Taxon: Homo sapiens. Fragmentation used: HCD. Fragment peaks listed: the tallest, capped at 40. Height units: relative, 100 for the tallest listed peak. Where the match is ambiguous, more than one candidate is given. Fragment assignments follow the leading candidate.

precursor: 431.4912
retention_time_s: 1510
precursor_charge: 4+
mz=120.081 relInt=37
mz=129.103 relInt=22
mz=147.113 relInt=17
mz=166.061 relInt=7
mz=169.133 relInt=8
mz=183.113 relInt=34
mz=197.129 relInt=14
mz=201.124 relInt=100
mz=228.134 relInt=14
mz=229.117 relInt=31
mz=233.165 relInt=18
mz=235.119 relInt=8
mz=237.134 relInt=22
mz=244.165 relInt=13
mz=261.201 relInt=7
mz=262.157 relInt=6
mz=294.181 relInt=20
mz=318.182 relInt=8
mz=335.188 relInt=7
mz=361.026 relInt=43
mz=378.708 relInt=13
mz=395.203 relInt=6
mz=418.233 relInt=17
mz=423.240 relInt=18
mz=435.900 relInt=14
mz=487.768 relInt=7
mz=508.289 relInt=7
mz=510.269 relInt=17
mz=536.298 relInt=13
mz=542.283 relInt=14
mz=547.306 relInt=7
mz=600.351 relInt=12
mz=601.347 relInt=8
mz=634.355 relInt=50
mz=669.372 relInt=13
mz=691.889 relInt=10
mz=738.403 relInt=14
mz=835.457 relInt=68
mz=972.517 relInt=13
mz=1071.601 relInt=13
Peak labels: 147.113 -> y1 +K, 294.181 -> y2 +F, 601.347 -> y5 +GHI, 201.124 -> y5³⁺, 738.403 -> y6 +H, 835.457 -> y7 +P, 418.233 -> y7²⁺, 972.517 -> y8 +H, 1071.601 -> y9 +V, 536.298 -> y9²⁺, 634.355 -> y11²⁺ +PV, 423.240 -> y11³⁺, 229.117 -> b2 +LD, 129.103 -> y1-H2O, 169.133 -> internal PV-CO, 197.129 -> internal PV, 228.134 -> internal IN, 235.119 -> internal HP, 237.134 -> internal VH, 542.283 -> internal PHGHI, 120.081 -> imm(F)
Ranked matches:
1) LDINPVVHPHGHIFK, probability 99%
Chemical formula: C81H123N23O19 | Precursor mass error: -0.5 ppm | Matched intensity: 67% | Source protein: Tubulin--tyrosine ligase-like protein 12 (TTLL12, Q14166) | Protein's organism: Homo sapiens | Observed mass: 1721.936 Da | Residues the ladder does not order: L1-D2, I3-N4, P5-V6, G11-I13